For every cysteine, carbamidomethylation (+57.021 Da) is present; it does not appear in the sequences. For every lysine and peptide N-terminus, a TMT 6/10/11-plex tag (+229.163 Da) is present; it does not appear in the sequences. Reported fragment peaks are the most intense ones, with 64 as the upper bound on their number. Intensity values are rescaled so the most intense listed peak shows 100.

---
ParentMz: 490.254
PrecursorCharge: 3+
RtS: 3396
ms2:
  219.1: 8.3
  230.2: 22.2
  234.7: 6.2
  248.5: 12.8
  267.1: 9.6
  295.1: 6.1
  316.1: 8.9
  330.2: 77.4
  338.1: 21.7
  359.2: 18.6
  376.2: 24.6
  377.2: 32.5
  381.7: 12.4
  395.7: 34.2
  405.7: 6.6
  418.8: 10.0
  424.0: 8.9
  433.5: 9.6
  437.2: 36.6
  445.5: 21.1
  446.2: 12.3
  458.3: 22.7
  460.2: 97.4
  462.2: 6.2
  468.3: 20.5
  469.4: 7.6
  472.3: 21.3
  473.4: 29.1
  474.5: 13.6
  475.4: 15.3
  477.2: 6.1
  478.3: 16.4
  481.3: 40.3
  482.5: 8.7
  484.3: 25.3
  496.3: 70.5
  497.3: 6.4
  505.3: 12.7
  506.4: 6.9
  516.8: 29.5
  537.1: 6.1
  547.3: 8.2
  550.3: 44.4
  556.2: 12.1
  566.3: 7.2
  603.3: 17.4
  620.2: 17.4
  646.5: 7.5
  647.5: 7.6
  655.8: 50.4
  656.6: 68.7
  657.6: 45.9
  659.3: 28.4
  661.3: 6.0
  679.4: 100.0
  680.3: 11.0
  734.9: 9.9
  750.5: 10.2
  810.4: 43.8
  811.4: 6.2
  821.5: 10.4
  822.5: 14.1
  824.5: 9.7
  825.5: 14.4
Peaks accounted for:
y2 +YR: 338.1
y3 +V: 437.2
y3 2+: 219.1
y4 +L: 550.3
y5 +E: 679.4
y6 +M: 810.4
y6 2+: 405.7
b1 +E: 359.2
b2 +H: 496.3
b3 +Y: 659.3
b3 2+: 330.2
b4 2+ +M: 395.7
b5 2+ +E: 460.2
b6 2+ +L: 516.8
b7 2+ +V: 566.3
y5-H2O: 661.3
a2: 468.3
b2-H2O or y7-H2O 2+: 478.3
p-H2O 3+: 484.3
b2 isotope: 497.3
y5 isotope: 680.3
y6 isotope: 811.4
Call: EHYMELVYR
Estimated confidence: 0.99
Modifications: only the fixed ones
Elemental formula: C64[13C]4H102N15[15N]O18S
Calculated mass: 1467.7383 Da
Bonds covered: 7 of 8
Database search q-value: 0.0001
Protein: DNA-directed RNA polymerase I subunit RPA1 (POLR1A, O95602)
Residues: 651-659
Taxon: Homo sapiens

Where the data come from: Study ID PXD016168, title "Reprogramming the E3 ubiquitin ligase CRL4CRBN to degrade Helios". organism=Homo sapiens. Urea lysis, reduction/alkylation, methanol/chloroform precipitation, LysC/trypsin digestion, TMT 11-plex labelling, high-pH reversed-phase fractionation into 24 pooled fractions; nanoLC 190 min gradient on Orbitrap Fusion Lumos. Sample details: run type: fraction series; strain: Jurkat; material: cells; health: T-cell acute lymphoblastic leukemia cell line; time: 4 hours; tmt channels: vehicle (DMSO) x3, ALV1 1 µM, ALV2 1 µM; fraction: 6. The protease used was trypsin. Instrument used: Orbitrap Fusion Lumos. Fragmentation used: CID. MS2 resolution: low (0.5 m/z tolerance).